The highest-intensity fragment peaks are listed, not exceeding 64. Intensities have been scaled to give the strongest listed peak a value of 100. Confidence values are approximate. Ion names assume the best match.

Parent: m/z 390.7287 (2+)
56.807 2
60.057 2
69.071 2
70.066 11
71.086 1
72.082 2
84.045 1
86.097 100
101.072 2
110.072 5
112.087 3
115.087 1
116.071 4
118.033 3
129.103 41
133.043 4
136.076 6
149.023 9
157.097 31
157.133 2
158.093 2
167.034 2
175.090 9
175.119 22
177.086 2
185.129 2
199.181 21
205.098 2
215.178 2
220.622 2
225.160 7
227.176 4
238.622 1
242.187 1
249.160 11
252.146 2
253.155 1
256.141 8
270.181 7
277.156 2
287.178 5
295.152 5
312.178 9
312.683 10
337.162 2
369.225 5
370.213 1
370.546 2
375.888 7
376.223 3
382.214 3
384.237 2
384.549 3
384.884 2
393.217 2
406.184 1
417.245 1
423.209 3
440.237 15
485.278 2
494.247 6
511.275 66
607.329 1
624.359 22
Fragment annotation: 86.097 -> imm. L/I | 110.072 -> imm. H | 112.087 -> imm. R-NH3 | 129.103 -> a1 | 157.097 -> b1 | 157.133 -> int. LA-CO | 158.093 -> y1-NH3 | 175.119 -> y1 | 185.129 -> int. LA | 220.622 -> y4++ | 242.187 -> a2 | 256.141 -> y5++ | 270.181 -> b2 | 312.683 -> y6++ | 337.162 -> int. AGHA | 382.214 -> precursor-NH3++ | 423.209 -> y4-NH3 | 440.237 -> y4 | 494.247 -> y5-NH3 | 511.275 -> y5 | 607.329 -> y6-NH3 | 624.359 -> y6
Call: [+43.0058]-LLAGHAR
Match confidence: 0.30
Other possibilities: [+43.0058]-LLGAHAR, probability 0.25; [+43.0058]-LLGAAHR, probability 0.10
These differ by one swap of neighbours.

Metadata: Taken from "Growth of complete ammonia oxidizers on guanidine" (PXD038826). Organism of origin: Candidatus Nitrospira inopinata. Enzymatic digestion was performed using trypsin. Instrument and fragmentation method: Q Exactive HF, HCD.